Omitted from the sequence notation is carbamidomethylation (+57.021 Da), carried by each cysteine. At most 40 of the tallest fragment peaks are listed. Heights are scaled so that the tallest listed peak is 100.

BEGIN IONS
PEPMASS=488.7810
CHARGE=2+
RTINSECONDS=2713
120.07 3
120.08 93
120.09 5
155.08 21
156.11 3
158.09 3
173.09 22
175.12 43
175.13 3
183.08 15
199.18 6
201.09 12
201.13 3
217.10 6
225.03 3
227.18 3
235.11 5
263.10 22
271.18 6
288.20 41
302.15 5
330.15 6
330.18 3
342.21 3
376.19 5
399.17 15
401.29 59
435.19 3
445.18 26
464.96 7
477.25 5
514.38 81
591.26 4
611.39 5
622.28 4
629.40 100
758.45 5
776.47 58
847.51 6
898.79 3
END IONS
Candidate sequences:
1. EAFN[Deamidated]LLLR (confidence 0.99)
PTMs: deamidation on N4; Mass error: +8.7 ppm; Bond coverage: 7 of 7; Protein match: Dehydrogenase/reductase SDR family member 13 (DHRS13, Q6UX07); Species: Homo sapiens; Observed mass: 975.547 Da
Peak assignments: immonium F (120.08); y1-NH3 (158.09); a2 (173.09); y1 (175.12); b2-H2O (183.08); internal-LL-CO (199.18); b2 (201.09); internal-LL (227.18); internal-FN[Deamidated]-CO (235.11); internal-FN[Deamidated] (263.10); y2-NH3 (271.18); y2 (288.20); b3-H2O (330.15); internal-N[Deamidated]LL (342.21); internal-FN[Deamidated]L (376.19); y3 (401.29); b4-H2O (445.18); y4 (514.38); y5 (629.40); y6 (776.47); y7 (847.51)

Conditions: This one is from Homo sapiens. Digestion was done with trypsin. The experiment used HCD for fragmentation.